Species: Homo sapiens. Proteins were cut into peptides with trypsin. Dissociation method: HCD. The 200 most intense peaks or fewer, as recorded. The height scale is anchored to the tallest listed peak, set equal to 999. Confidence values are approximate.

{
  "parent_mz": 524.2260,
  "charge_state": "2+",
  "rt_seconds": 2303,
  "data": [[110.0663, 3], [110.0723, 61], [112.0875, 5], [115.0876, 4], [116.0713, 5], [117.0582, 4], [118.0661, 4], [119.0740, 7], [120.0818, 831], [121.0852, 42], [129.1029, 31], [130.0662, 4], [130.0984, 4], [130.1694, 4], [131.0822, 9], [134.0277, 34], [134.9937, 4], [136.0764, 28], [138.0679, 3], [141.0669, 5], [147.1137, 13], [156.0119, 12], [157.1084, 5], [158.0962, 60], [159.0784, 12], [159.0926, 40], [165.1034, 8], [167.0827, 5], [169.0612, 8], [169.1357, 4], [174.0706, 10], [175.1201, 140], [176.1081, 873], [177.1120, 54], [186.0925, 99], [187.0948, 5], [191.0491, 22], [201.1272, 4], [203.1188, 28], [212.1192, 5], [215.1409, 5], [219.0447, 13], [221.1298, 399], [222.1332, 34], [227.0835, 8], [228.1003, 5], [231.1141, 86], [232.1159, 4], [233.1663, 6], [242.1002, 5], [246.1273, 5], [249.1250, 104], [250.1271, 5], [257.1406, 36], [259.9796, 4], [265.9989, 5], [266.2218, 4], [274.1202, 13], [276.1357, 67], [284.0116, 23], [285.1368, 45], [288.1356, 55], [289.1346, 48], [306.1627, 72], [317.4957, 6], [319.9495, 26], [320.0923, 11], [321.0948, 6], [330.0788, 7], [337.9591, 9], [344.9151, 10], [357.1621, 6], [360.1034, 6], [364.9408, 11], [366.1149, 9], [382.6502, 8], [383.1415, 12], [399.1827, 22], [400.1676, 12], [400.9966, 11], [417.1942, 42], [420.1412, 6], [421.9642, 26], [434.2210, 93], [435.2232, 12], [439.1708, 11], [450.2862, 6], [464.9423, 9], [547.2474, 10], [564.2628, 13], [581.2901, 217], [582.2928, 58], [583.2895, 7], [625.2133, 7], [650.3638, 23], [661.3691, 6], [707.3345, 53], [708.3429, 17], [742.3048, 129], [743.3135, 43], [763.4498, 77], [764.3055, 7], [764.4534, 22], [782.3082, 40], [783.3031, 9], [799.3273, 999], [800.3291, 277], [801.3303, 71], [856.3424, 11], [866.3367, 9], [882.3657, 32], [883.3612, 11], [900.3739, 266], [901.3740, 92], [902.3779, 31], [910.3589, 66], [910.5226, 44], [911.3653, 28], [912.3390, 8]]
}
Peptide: FTGC[+57.0215]FQ[+0.9840]MR (confidence 99%)
Molecular formula: C45H66N12O13S2 | Precursor error: +5.8 ppm | Intensity explained: 59% | Bond coverage: 5 of 7 | Protein: Sodium-dependent phosphate transport protein 2B (SLC34A2, O95436) | Neutral mass: 1046.437 Da
Identified fragments: {"112.0875": "R-NH3 immonium", "120.0818": "F immonium", "121.0852": "F immonium isotope", "131.0822": "TG-CO internal", "141.0669": "TG-H2O internal", "157.1084": "y1-H2O", "159.0784": "TG internal", "175.1201": "y1", "221.1298": "a2", "222.1332": "a2 isotope", "231.1141": "b2-H2O", "232.1159": "b2-H2O isotope", "249.1250": "b2", "250.1271": "b2 isotope", "288.1356": "b3-H2O", "289.1346": "y2-NH3", "306.1627": "y2", "400.1676": "y6++", "417.1942": "y3-H2O", "564.2628": "y4-H2O", "742.3048": "y5", "743.3135": "y5 isotope", "782.3082": "y6-NH3", "799.3273": "y6", "800.3291": "y6 isotope", "801.3303": "y6 2nd isotope", "882.3657": "y7-H2O", "883.3612": "y7-H2O isotope", "900.3739": "y7", "901.3740": "y7 isotope", "902.3779": "y7 2nd isotope"}